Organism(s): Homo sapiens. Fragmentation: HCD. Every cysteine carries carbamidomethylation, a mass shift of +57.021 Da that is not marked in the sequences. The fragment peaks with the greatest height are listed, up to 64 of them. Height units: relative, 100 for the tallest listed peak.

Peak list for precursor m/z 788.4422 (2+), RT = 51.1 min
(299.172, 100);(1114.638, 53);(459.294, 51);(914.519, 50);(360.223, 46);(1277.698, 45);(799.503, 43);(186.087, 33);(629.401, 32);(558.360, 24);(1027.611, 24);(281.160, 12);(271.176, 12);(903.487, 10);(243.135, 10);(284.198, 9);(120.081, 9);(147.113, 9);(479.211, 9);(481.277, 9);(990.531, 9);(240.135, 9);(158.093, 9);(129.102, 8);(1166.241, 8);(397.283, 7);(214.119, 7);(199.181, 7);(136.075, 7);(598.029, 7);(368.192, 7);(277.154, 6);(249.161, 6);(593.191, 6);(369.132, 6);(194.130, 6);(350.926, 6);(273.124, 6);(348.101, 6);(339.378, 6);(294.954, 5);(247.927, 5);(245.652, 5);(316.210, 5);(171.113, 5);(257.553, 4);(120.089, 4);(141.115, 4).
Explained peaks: b3 (299.172) | y11 (1114.638) | y4 (459.294) | y9 (914.519) | y3 (360.223) | y12 (1277.698) | y8 (799.503) | b2 (186.087) | y6 (629.401) | y5 (558.360) | y10 (1027.611) | b3-H2O (281.160) | a3 (271.176) | internal LAV (284.198) | y1 (147.113) | internal YSLD (479.211) | a2 (158.093) | y1-H2O (129.102) | internal VN (214.119) | Y immonium (136.075) | internal LY (277.154) | internal LY-CO (249.161) | internal GL (171.113)
Best match: NALYSLDGLAVVNVK
ID confidence: 99%
Molecular formula: C71H118N18O22
Calculated monoisotopic mass: 1574.8668 Da
Intensity explained: 78%
Protein match: Exocyst complex component 8 (EXOC8, Q8IYI6)
Observed mass: 1574.870 Da